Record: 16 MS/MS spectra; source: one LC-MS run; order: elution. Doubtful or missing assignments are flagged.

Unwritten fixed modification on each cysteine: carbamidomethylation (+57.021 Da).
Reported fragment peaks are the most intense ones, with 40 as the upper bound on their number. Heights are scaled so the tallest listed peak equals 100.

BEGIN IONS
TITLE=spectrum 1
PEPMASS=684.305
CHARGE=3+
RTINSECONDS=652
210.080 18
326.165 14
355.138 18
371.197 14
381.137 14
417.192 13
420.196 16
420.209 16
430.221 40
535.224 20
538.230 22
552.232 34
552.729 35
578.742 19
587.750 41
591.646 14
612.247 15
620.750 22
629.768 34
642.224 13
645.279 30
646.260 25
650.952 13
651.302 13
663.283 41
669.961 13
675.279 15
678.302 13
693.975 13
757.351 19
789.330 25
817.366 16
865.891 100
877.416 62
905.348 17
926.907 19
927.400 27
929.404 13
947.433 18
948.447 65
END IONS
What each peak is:
y4	420.209
y5	535.224
b5	538.230
b9^2	552.232
b9^2+i	552.729
b10-H2O^2	578.742
b10^2	587.750
b11-NH3^2	629.768
y6-H2O	645.279
y6-NH3	646.260
y6	663.283
b6	675.279
prec-H2O^3	678.302
y13^2	757.351
b7	789.330
y14-NH3^2	817.366
y8	877.416
y16^2	926.907
y16^2+i	927.400
y9	948.447
Putative IDs:
- TPSDHHNWQATLQN(deam)ESGK 0.85
Modified residues: deamidation on N14 | Matched intensity: 59% | Precursor neutral mass: 2049.893 Da

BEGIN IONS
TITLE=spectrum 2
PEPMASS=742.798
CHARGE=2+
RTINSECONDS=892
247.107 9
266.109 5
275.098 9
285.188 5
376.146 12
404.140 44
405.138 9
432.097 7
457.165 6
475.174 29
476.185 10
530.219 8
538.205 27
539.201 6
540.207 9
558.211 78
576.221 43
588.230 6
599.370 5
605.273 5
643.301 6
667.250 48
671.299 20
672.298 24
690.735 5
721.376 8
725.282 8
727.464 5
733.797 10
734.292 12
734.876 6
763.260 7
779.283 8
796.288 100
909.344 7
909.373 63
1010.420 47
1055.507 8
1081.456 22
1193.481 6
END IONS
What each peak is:
b2-H2O	275.098
a3	376.146
b3	404.140
b4-H2O	457.165
b4	475.174
y4	538.205
b5-H2O	558.211
b5	576.221
y10-NH3^2	588.230
y5	667.250
b6-H2O	671.299
prec-H2O^2	733.797
prec-NH3^2	734.292
y6	796.288
y7	909.373
y8	1010.420
y9	1081.456
Putative IDs:
- EYE(-h2o)ATLEECCAK 0.45
- E(-h2o)YEATLEECCAK 0.45
Precursor neutral mass: 1483.581 Da

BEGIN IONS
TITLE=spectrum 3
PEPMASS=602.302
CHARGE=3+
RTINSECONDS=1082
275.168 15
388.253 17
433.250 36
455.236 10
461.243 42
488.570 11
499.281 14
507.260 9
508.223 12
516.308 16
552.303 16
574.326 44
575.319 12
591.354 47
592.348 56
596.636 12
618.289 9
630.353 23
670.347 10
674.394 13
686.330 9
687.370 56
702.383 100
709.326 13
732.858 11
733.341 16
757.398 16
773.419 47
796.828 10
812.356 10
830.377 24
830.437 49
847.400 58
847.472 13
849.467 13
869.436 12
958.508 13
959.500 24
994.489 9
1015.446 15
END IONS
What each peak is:
y3	275.168
y4	388.253
a4	433.250
b4	461.243
y5-NH3	499.281
y10-NH3^2	508.223
y5	516.308
b5	574.326
y6	630.353
y7-NH3	670.347
a6	674.394
y7	687.370
b6	702.383
b13^2	709.326
b7	773.419
y8-NH3	830.377
b8	830.437
y8	847.400
b9	958.508
y10-NH3	1015.446
Putative IDs:
- (pyro)-EIVHIQAGQCGNQIGAK 0.35
- (pyro)-EIVHLQAGQCGNQIGAK 0.35
Precursor neutral mass: 1803.884 Da

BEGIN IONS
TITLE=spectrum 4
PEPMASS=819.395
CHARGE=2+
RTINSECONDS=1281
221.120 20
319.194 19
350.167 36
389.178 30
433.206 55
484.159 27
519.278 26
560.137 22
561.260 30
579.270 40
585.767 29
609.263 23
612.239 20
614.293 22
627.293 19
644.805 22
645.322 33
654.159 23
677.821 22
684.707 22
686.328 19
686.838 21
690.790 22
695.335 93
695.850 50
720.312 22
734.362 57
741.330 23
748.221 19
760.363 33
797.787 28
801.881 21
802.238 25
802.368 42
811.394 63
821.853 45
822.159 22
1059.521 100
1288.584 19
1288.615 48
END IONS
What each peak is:
y3	319.194
b3	350.167
b4-H2O	433.206
y5	519.278
b5-H2O	561.260
b5	579.270
y11-NH3^2	585.767
y12^2	644.805
y13-H2O^2	686.328
y13-NH3^2	686.838
y13^2	695.335
y7	734.362
y14-NH3^2	760.363
y10	1059.521
y12	1288.615
Putative IDs:
- TFTTQET(-h2o)ITNAETAK 0.25
- TFTTQE(-h2o)TITNAETAK 0.15
Precursor neutral mass: 1636.775 Da

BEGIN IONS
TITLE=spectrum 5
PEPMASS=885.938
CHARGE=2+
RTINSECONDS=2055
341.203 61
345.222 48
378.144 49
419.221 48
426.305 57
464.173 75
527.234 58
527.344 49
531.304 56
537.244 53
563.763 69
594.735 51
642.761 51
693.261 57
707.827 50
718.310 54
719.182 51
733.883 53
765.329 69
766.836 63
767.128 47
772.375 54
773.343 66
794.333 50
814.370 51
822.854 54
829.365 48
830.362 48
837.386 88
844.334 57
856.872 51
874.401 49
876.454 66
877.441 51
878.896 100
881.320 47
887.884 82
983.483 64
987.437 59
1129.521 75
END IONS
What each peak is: no ion series assigned
Putative IDs: no confident match
Precursor neutral mass: 1769.861 Da

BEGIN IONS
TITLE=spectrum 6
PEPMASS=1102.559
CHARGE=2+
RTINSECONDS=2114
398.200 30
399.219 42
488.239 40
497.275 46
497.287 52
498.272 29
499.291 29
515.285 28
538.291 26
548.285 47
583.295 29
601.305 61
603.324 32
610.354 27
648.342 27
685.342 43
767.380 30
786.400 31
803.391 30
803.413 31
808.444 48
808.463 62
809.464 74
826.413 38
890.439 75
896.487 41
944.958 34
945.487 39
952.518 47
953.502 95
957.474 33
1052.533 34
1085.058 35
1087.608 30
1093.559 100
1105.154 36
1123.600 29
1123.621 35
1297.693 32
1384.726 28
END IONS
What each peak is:
b4-H2O	399.219
y5	497.287
b8-H2O	803.413
y8	808.463
b9-H2O	890.439
y10	952.518
prec-H2O^2	1093.559
Putative IDs:
- TTITTTTTSSSGLGSPTIVGS(-h2o)PR 0.25
- TTITTTTTSSSGLGSPT(-h2o)IVGSPR 0.10
Precursor neutral mass: 2203.103 Da

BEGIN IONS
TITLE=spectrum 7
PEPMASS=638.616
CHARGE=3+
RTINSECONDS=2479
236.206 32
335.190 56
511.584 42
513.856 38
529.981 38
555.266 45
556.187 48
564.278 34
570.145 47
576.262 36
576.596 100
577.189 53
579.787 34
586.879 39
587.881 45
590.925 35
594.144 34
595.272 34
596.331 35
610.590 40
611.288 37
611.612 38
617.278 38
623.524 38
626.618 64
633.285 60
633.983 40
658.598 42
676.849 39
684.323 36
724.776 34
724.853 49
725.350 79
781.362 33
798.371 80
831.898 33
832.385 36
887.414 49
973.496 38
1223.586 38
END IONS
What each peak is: no ion series assigned
Putative IDs: unassigned
Precursor neutral mass: 1912.826 Da

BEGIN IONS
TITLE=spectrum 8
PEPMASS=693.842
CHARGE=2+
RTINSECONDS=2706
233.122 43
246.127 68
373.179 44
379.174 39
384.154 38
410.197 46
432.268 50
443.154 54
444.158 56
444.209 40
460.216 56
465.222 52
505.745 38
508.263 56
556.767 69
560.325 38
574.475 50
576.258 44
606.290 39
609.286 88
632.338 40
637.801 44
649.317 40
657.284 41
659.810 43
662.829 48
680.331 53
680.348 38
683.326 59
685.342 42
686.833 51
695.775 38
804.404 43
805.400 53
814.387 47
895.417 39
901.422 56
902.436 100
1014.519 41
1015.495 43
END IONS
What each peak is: no ion series assigned
Putative IDs: unassigned
Precursor neutral mass: 1385.669 Da

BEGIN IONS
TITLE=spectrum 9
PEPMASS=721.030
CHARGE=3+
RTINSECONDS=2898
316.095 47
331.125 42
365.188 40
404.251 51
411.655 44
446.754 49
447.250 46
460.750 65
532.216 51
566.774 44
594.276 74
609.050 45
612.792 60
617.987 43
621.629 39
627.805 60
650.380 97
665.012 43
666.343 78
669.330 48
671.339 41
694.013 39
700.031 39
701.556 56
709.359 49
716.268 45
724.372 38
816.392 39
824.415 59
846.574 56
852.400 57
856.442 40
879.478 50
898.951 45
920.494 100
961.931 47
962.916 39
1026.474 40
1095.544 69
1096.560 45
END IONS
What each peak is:
b3	365.188
y4	404.251
b9-NH3^2	460.750
y11^2	612.792
y6	650.380
b6	666.343
y12^2	669.330
b8	824.415
y8	879.478
y17^2	898.951
Putative IDs:
- NLHSITGTLM(ox)T(-h2o)DTQFVSAVK 0.20
- NLHSITGTLM(ox)TD(-h2o)TQFVSAVK 0.15
Precursor neutral mass: 2160.068 Da

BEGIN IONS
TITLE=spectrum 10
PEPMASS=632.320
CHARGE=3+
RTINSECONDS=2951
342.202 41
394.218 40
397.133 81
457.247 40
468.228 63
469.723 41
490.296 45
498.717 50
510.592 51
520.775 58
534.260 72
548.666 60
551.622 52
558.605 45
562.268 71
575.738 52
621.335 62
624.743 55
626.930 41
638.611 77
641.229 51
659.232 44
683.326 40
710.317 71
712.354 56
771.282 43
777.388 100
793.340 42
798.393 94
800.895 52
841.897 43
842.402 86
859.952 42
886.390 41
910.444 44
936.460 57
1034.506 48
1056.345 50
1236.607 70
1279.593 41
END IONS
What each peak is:
b3	342.202
y8^2	468.228
y12-H2O^2	683.326
y14^2	777.388
y7	798.393
y15^2	841.897
y15^2+i	842.402
y9	1034.506
y11	1236.607
Putative IDs:
- IVEGLM(ox)TTVHSYTATQK 0.75
Precursor neutral mass: 1893.938 Da

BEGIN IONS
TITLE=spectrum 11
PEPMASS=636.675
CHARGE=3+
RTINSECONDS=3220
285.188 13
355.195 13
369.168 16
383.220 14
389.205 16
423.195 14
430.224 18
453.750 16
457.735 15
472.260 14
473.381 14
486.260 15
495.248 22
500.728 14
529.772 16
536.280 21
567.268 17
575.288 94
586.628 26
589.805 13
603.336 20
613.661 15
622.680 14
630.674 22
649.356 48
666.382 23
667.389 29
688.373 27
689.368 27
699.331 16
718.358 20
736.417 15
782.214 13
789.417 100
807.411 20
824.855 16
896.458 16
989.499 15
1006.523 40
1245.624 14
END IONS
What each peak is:
int(LK(carb))	285.188
b4	423.195
b9-NH3^2	495.248
b5	536.280
y4	575.288
prec-H2O^3	630.674
b6	649.356
y5	688.373
y6	789.417
y15-NH3^2	896.458
b9-NH3	989.499
b9	1006.523
Putative IDs:
- VGEHILK(carb)EGLTIWNQK 0.40
Precursor neutral mass: 1907.003 Da

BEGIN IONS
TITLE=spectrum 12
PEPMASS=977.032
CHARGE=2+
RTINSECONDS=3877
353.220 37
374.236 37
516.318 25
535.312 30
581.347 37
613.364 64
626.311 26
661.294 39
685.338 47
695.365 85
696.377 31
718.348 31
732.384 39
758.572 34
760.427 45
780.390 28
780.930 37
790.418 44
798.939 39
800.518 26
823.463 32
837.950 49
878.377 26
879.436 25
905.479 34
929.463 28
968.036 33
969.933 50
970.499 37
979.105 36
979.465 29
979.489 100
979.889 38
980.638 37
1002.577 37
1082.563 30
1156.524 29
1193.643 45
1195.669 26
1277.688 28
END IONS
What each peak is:
b4	353.220
y3	374.236
y5	516.318
y6	613.364
b7	695.365
y7	760.427
b15^2	790.418
b8	823.463
prec-H2O^2	968.036
b11	1193.643
Putative IDs:
- PIAAQVDKEQLFPAAQVK 0.75
Precursor neutral mass: 1952.049 Da

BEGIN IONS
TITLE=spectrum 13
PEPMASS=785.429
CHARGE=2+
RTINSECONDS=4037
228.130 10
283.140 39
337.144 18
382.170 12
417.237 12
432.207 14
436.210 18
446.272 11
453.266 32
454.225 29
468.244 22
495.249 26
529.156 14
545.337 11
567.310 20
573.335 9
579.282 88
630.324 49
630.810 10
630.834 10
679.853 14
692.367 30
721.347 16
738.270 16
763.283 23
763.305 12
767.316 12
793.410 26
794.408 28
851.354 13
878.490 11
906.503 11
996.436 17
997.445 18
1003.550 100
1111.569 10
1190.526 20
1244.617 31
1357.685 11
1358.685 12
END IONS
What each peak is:
b6	567.310
y4	579.282
y5	692.367
y6	793.410
b9	878.490
y7	906.503
y8	1003.550
y11	1244.617
Putative IDs:
- LVIN(-nh3)GSPITIFQER 0.70
Precursor neutral mass: 1568.843 Da

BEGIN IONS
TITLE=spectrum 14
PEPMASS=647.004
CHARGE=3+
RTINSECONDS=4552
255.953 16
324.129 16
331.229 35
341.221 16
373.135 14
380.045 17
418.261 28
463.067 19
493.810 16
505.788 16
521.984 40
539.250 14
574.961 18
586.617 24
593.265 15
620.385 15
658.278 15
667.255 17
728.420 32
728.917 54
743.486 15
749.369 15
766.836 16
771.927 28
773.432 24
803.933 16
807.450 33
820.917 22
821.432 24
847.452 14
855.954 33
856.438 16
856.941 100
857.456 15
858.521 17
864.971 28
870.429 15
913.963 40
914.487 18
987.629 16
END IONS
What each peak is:
y3	331.229
y4	418.261
y9^2	493.810
y12-H3PO4^2	620.385
y14-H3PO4^2	728.420
y14-H3PO4^2+i	728.917
y7	743.486
y15-H3PO4^2	771.927
y16-H3PO4^2	807.450
y15^2	820.917
y16^2	856.438
y8	858.521
Putative IDs:
- INASTDS(ph)LAKDLIVSALK 0.75
Precursor neutral mass: 1937.990 Da

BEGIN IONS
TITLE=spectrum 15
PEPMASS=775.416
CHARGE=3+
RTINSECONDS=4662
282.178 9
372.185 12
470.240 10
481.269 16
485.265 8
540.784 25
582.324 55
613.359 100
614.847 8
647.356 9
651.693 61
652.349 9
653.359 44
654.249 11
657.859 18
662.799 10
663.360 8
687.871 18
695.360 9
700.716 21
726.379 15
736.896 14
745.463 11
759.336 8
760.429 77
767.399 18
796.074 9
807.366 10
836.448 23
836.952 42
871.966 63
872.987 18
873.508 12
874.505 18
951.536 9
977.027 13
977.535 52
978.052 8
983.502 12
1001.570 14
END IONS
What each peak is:
int(PIA)	282.178
b3	372.185
int(PIAAQ)	481.269
b5	582.324
y6	613.359
y18^3	651.693
b6	653.359
y19^3	700.716
b13^2	726.379
y13^2	736.896
y7	760.429
y15^2	836.448
y15^2+i	836.952
y16^2	871.966
y8	873.508
b9	951.536
y18^2	977.027
y9	1001.570
Putative IDs:
- (pyro)-ELFPIAAQVDKEQLFPAAQVK 0.40
Precursor neutral mass: 2323.226 Da

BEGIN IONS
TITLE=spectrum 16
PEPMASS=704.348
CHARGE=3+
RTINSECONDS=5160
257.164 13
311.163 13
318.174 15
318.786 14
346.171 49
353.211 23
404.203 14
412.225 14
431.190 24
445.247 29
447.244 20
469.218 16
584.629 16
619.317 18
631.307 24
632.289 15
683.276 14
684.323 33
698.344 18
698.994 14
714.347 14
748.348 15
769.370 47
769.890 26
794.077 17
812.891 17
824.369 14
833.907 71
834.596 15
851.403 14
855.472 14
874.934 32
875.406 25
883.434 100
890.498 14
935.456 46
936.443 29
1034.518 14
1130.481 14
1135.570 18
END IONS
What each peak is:
b3	346.171
b4	445.247
b6	631.307
y12^2	684.323
prec-H2O^3	698.344
y15^2	833.907
y16-NH3^2	874.934
y16^2	883.434
y8	935.456
y9	1034.518
y10	1135.570
Putative IDs:
- (fo)-FGIVEGLMTTVHSYTATQK 0.40
Precursor neutral mass: 2110.022 Da

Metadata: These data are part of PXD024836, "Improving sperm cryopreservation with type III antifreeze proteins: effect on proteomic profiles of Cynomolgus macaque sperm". Sample conditions: organism: Macaca fascicularis; material: sperm. Peptides were generated by digestion with trypsin. Spectrometer: timsTOF Pro.